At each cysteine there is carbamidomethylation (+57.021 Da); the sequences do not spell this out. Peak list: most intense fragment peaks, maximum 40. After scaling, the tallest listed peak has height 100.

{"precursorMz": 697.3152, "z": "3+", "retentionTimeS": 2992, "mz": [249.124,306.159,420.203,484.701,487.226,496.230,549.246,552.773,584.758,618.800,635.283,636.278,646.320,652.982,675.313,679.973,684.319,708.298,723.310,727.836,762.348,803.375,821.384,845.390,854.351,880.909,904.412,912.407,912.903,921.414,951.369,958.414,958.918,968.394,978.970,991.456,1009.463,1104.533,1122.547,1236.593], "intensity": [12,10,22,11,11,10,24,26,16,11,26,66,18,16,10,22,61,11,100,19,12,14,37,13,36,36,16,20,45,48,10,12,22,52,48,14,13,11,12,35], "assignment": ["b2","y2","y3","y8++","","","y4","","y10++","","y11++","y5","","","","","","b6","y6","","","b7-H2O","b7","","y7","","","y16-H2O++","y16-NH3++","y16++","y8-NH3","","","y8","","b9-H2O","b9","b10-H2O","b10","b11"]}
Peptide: TFASDWLTSLNMSSENMR
P(correct): 99%
Modified residues: none
Formula: C88H136N24O31S2
Monoisotopic mass: 2088.9245 Da
Cleavages seen: 12 of 17
From protein: Glycine--tRNA ligase (glyQS, P67034)
Residues: 244-261
Taxon: Staphylococcus aureus
Measured neutral mass: 2088.924 Da

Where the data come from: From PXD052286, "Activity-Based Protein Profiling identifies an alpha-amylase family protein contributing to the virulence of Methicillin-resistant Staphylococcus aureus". Sample from Staphylococcus aureus. Experimental condition: strain: USA300 JE2; material: cells; medium: tryptic soy agar with 100 mM MgCl2; time: 24 h growth; extract: streptavidin enrichment of probe-labelled proteins. Proteins were digested with trypsin. Instrument = LTQ Orbitrap; fragmentation = CID.